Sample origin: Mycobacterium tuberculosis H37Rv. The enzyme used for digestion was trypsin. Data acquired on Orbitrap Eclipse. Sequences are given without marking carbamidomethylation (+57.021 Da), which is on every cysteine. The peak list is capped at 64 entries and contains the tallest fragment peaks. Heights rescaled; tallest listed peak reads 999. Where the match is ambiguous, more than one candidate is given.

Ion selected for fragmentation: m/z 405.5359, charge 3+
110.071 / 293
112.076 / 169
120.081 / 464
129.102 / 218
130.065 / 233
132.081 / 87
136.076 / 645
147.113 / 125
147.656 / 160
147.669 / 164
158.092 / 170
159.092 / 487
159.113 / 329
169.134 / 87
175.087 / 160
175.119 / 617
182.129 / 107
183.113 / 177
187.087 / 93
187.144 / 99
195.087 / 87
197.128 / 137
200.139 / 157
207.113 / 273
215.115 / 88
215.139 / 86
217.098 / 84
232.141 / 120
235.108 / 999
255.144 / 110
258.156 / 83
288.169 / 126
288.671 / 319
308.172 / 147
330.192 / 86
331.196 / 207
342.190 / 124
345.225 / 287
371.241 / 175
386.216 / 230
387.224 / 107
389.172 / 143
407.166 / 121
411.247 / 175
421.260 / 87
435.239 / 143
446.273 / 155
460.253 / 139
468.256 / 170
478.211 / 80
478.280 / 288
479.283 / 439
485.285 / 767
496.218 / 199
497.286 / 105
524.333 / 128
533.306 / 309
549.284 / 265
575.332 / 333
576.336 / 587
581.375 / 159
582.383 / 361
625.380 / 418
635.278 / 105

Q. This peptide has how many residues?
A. The peptide is 11 residues long.

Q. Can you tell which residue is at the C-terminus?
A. The residue is arginine (R).

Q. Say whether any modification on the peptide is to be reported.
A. The answer is no.

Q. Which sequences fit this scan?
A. HGETAWSTLGR
Match probability: 0.99

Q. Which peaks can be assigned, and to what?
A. imm H = 110.071, y1-NH3 = 158.092, imm W = 159.092, y1 = 175.119, b2 = 195.087, y2-NH3 = 215.115, y2 = 232.141, y3 = 345.225, b4-H2O = 407.166, y4 = 446.273, b5 = 496.218, y5 = 533.306

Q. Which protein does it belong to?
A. Acid phosphatase (gpm2, Q6MWZ7), residues 13 to 23.

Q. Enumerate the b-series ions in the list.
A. b2 and b5.

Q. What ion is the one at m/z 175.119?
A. The annotation at m/z 175.119 is y1, which stands for the last residue (R), charge 1+.

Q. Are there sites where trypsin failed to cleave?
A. None present.